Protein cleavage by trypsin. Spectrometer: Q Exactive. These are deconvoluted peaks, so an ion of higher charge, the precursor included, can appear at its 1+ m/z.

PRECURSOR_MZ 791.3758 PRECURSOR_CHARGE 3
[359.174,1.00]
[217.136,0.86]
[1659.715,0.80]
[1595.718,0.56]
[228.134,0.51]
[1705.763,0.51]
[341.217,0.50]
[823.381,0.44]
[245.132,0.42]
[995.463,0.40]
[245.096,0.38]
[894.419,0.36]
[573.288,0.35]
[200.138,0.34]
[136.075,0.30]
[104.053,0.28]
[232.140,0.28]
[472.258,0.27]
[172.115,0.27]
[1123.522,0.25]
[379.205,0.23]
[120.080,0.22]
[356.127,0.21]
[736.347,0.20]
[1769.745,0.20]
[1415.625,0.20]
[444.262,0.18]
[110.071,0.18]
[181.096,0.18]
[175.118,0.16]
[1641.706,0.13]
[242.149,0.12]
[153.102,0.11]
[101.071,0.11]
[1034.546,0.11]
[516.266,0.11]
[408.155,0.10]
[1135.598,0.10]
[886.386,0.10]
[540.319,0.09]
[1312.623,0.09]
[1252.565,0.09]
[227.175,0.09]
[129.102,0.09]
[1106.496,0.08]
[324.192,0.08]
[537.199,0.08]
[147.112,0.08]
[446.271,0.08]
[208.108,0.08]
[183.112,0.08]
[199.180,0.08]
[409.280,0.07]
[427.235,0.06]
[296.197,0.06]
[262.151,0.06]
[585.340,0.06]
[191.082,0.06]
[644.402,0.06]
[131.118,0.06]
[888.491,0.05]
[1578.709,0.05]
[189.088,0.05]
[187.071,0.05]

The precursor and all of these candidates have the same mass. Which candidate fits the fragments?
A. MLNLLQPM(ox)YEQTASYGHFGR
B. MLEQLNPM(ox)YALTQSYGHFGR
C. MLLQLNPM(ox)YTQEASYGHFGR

Answer: A

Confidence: confident
Matched peaks: 175.118 -> y1, 232.140 -> y2, 379.205 -> y3, 516.266 -> y4, 573.288 -> y5, 736.347 -> y6, 823.381 -> y7, 894.419 -> y8, 995.463 -> y9, 1123.522 -> y10, 1252.565 -> y11, 1415.625 -> y12, 1659.715 -> y14, 245.132 -> b2, 359.174 -> b3, 472.258 -> b4, 585.340 -> b5, 1106.496 -> y10-17, 1595.718 -> y14-64, 1641.706 -> y14-18, 1769.745 -> y15-18, 217.136 -> a2, 444.262 -> a4, 199.180 -> int. LL-28, 200.138 -> int. LN-28, 227.175 -> int. LL, 228.134 -> int. LN, 242.149 -> int. LQ, 245.096 -> int. PM(ox), 341.217 -> int. LNL, 408.155 -> int. PM(ox)Y, 537.199 -> int. PM(ox)YE, 101.071 -> imm. Q, 104.053 -> imm. M, 110.071 -> imm. H, 120.080 -> imm. F, 136.075 -> imm. Y